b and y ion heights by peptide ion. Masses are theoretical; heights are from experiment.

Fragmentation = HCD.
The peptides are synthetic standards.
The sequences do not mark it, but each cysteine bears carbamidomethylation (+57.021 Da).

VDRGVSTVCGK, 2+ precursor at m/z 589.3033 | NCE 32
147.113 26 y1
204.134 66 y2
215.103 3 b2
358.190 1 b7 2+
364.165 100 y3
371.204 8 b3
428.225 1 b4
463.233 11 y4
482.256 62 y9 2+
527.294 11 b5
539.769 6 y10 2+
564.281 5 y5
614.326 8 b6
651.313 13 y6
715.373 34 b7
750.381 1 y7
807.403 11 y8
814.442 76 b8
974.472 33 b9
1031.494 24 b10

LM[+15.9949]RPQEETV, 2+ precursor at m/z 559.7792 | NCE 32
118.086 37 y1
219.134 85 y2
261.127 5 b2
321.673 14 b5 2+
348.177 2 y3
386.195 40 b6 2+
417.228 36 b3
450.716 51 b7 2+
501.240 30 b8 2+
642.339 34 b5
702.330 5 y6
771.382 50 b6
858.432 22 y7
900.424 100 b7
1001.472 24 b8
1005.467 9 y8

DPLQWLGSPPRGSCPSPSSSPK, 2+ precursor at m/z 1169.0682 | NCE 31
147.113 2 y1
213.087 3 b2
244.166 17 y2
326.171 8 b3
331.198 5 y3
418.230 3 y4
454.230 14 b4
602.314 10 y6
640.309 11 b5
720.849 2 y14 2+
753.393 8 b6
764.365 2 y15 2+
786.399 6 y8
792.875 2 y16 2+
810.414 3 b7
897.446 7 b8
942.457 11 y18 2+
946.430 3 y9
1006.486 10 y19 2+
1033.462 1 y10
1047.489 2 b20 2+
1063.028 5 y20 2+
1090.483 2 y11
1111.555 100 y21 2+
1343.637 2 y13
1440.690 20 y14
1527.722 5 y15
1551.737 3 b14
1584.744 17 y16
1697.828 8 y17
1735.822 3 b16
1883.907 6 y18

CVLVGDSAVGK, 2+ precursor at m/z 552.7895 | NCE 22
147.113 2 y1
204.134 10 y2
260.106 89 b2
303.203 3 y3
373.190 60 b3
423.240 3 y9 2+
461.272 5 y5
472.259 28 b4
529.280 2 b5
576.299 6 y6
633.320 81 y7
644.307 2 b6
732.389 58 y8
845.473 100 y9
901.445 4 b9
944.541 2 y10

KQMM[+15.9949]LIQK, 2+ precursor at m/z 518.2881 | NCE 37
147.113 81 y1
257.161 100 b2
268.122 14 b4 2+
275.171 67 y2
388.201 19 b3
388.255 39 y3
445.235 6 b7 2+
501.340 25 y4
535.237 33 b4
648.321 78 b5
761.405 42 b6
779.415 53 y6
889.463 11 b7
907.474 28 y7

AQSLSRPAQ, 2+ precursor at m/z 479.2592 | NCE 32
147.076 5 y1
200.103 23 b2
287.135 7 b3
315.166 8 y3
370.706 2 b7 2+
471.267 3 y4
558.299 27 y5
643.352 3 b6
671.383 18 y6
740.405 3 b7
758.416 100 y7

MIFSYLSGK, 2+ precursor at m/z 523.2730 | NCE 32
147.113 2 y1
204.134 6 y2
245.132 24 b2
291.166 21 y3
392.200 2 b3
401.211 2 y7 2+
404.250 13 y4
567.314 11 y5
654.346 24 y6
801.414 100 y7
914.498 13 y8

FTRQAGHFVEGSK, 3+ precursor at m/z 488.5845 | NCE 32
147.113 33 y1
234.145 10 y2
291.166 30 y3
399.704 100 b7 2+
402.206 37 y7 2+
405.224 5 b3
420.209 29 y4
430.717 3 y8 2+
466.235 5 y9 2+
473.238 74 b8 2+
519.277 41 y5
522.772 35 b9 2+
587.294 29 b10 2+
604.320 7 b5
608.315 6 y11 2+
615.804 18 b11 2+
658.839 15 y12 2+
659.320 16 b12 2+
661.342 72 b6
666.346 65 y6
798.401 41 b7
803.405 3 y7
931.463 3 y9
945.469 5 b8